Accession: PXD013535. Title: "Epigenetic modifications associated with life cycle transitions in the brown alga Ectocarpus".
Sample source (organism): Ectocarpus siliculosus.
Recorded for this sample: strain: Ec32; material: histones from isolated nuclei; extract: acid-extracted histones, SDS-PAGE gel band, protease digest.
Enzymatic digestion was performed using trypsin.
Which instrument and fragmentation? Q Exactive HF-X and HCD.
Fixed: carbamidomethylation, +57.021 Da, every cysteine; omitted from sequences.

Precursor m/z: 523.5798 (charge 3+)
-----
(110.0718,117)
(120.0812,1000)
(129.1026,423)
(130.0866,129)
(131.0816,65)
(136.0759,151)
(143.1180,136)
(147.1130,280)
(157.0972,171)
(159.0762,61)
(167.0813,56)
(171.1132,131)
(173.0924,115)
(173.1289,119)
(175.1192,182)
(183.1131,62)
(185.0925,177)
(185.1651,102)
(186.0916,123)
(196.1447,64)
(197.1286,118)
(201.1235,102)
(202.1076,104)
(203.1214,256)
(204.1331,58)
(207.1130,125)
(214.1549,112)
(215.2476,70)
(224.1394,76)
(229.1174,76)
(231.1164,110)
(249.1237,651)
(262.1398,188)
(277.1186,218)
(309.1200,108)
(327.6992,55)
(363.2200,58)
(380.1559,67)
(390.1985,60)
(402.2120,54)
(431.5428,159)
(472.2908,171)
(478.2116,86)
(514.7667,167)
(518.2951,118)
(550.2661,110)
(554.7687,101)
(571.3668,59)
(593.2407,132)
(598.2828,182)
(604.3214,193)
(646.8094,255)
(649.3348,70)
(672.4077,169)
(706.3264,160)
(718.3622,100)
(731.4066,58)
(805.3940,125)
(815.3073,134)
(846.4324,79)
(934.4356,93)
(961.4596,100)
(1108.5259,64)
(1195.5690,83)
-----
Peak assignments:
F immonium 120.0812
y1-H2O 129.1026
y1-NH3 130.0866
y1 147.1130
a2 249.1237
y2 262.1398
b2 277.1186
y3 390.1985
y11+++ 431.5428
y4 518.2951
y9++ 554.7687
y10++ 598.2828
y11++ 646.8094
y6 731.4066
y7 846.4324
y8 961.4596
y9 1108.5259
y10 1195.5690
Best candidate: FEPSFDDNVKQDK
P(correct): 99%
PTMs: none; Error: +1.3 ppm; Intensity explained: 45%; Bonds covered: 10 of 12; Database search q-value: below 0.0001; Protein: Conserved hypothetical protei (Esi_0148_0061, D8LFF0); Taxon: Ectocarpus siliculosus; Precursor neutral mass: 1567.718 Da; Order not fixed by the main ion series: F1-E2, N8-V9